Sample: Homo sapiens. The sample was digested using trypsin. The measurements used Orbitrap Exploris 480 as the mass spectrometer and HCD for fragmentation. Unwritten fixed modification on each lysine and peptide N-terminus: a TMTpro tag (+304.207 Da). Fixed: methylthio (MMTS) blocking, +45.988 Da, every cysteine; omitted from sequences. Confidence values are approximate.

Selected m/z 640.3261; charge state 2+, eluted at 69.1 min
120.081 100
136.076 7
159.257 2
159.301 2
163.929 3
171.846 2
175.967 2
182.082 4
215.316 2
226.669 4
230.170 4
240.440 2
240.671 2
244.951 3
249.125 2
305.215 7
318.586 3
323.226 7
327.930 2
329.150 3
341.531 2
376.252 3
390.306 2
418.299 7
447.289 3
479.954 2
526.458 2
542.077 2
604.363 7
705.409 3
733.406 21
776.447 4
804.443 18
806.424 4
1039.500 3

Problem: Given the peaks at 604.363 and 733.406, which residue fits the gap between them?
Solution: For a gap of 129.043, the match is glutamate (E), with residue mass 129.043.

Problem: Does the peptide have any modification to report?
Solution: Negative.

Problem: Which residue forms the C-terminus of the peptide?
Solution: Tyrosine, Y.

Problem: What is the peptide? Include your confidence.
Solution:
- LGEEAFFY: 99%

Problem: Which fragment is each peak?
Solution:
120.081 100 F immonium
136.076 7 Y immonium
159.257 2 ?
159.301 2 ?
163.929 3 ?
171.846 2 ?
175.967 2 ?
182.082 4 y1
215.316 2 ?
226.669 4 ?
230.170 4 ?
240.440 2 ?
240.671 2 ?
244.951 3 ?
249.125 2 ?
305.215 7 cleaved tag
318.586 3 ?
323.226 7 ?
327.930 2 ?
329.150 3 y2
341.531 2 ?
376.252 3 ?
390.306 2 a1
418.299 7 b1
447.289 3 ?
479.954 2 ?
526.458 2 ?
542.077 2 ?
604.363 7 b3
705.409 3 a4
733.406 21 b4
776.447 4 a5
804.443 18 b5
806.424 4 ?
1039.500 3 ?

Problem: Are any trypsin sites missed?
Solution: Missed sites: 0.

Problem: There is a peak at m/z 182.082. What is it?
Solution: m/z 182.082: y1, the last residue (Y), charge 1+.

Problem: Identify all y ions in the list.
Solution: y1 and y2.

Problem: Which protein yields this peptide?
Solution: Thymocyte nuclear protein 1 (THYN1, Q9P016), residues 107 to 114.